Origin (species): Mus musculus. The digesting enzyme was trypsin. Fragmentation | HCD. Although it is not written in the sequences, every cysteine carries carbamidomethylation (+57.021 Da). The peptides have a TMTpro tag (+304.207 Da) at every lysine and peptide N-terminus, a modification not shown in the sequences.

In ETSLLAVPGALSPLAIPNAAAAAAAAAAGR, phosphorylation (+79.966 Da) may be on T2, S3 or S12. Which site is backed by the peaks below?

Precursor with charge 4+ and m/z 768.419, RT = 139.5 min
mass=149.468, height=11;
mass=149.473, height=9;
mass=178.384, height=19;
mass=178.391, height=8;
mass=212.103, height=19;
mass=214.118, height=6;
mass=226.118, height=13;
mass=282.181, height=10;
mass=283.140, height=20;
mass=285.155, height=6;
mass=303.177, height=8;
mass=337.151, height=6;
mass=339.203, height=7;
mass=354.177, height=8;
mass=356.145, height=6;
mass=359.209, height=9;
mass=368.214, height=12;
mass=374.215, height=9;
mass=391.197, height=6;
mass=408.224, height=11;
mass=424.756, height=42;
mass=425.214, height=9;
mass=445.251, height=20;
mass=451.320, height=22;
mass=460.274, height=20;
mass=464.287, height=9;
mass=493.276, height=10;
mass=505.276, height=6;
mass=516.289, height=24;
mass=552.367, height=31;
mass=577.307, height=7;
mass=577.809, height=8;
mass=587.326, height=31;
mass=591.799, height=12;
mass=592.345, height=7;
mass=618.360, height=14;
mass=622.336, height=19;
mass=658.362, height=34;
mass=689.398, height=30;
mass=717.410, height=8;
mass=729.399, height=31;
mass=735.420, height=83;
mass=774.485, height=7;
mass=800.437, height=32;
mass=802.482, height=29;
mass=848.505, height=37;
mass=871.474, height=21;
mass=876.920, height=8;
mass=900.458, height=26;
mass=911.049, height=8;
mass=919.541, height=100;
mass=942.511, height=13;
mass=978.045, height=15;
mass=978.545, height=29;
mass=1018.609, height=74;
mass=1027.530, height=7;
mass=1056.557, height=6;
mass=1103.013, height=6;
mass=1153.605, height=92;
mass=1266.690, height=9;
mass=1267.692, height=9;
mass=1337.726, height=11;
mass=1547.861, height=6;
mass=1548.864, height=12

Assigned site S12: ETSLLAVPGALS[+79.9663]PLAIPNAAAAAAAAAAGR. Agreement with b4 at 735.420, b6 at 919.541 and b7 at 1018.609 is found for S12 but not for S3. The modification must be on S12, not on T2, to fit b4 at 735.420, b6 at 919.541 and b7 at 1018.609.

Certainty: 0.99
Fragment matches:
212.103: internal PN
214.118: internal AAA
226.118: internal PGA
282.181: internal PLA
283.140: internal PNA
285.155: internal AAAA
303.177: y3
339.203: internal PGAL
354.177: internal PNAA
374.215: y4
425.214: internal PNAAA
445.251: y5
516.289: y6
577.307: y14(2+)
577.809: y14(2+) isotope
587.326: y7
622.336: b3
658.362: y8
717.410: b4-H2O
729.399: y9
735.420: b4
800.437: y10
848.505: b5
871.474: y11
919.541: b6
942.511: y12
978.045: y23-H3PO4(2+)
978.545: y23-H3PO4(2+) isotope
1018.609: b7
1056.557: y13
1153.605: y14
1266.690: y15
1267.692: y15 isotope
1337.726: y16
1547.861: y18